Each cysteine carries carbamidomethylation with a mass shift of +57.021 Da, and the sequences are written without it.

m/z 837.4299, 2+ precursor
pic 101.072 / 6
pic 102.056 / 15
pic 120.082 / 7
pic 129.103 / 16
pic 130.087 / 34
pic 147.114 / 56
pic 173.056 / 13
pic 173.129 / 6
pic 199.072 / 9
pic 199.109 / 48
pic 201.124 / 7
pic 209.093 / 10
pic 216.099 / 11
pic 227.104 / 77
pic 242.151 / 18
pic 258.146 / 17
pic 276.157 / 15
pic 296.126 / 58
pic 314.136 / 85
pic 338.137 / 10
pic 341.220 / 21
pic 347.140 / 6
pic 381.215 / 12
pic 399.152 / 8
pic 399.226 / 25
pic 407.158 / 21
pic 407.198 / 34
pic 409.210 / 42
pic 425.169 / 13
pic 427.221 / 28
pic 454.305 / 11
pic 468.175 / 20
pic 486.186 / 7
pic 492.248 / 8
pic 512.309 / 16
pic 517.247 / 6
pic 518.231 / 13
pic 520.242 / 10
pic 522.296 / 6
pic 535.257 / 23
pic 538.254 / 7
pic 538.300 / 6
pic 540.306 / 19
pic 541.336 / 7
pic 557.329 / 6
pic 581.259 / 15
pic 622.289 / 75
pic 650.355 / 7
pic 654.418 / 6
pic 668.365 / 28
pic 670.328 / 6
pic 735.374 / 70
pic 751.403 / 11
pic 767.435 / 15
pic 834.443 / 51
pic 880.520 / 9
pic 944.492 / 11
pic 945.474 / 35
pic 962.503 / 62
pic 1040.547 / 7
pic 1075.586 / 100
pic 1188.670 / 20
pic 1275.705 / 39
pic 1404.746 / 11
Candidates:
#1 [Carbamyl]-EPESILQVLSQMEK, 99%
PTMs: carbamylation on the N-terminus | Elemental formula: C71H120N18O26S | Mass error: +6.6 ppm | Explained intensity: 86% | Bonds covered: 13 of 13 | Taxon: Homo sapiens
Peak assignments: 1075.586 is y9 | 314.136 is int(PES) | 227.104 is int(PE) | 622.289 is y5 | 735.374 is y6 | 962.503 is y8 | 296.126 is int(PES-18) | 147.114 is y1 | 834.443 is y7 | 199.109 is int(PE-28) | 409.210 is y7-17^2 | 1275.705 is y11 | 945.474 is y8-17 | 407.198 is y3 | 130.087 is y1-17 | 668.365 is int(PESILQ) | 427.221 is int(PESI) | 535.257 is y4 | 341.220 is int(LQV) | 468.175 is b4-18 | 1188.670 is y10 | 540.306 is int(PESIL) | 242.151 is int(LQ) | 258.146 is y2-18 | 129.103 is y1-18 | 276.157 is y2 | 102.056 is imm. E | 581.259 is b5-18 | 173.056 is b1 | 518.231 is y4-17 | 216.099 is int(SQ) | 944.492 is y8-18 | 1404.746 is y12 | 751.403 is y13^2 | 454.305 is int(ILQV) | 209.093 is int(PE-18) | 399.152 is b3 | 486.186 is b4 | 201.124 is int(SI) | 538.300 is y9^2 | 347.140 is int(SQM) | 101.072 is imm. Q | 517.247 is y4-18 | 173.129 is int(SI-28)

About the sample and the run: The sample under study is from Homo sapiens. The enzyme used for digestion was trypsin. Fragmentation by HCD.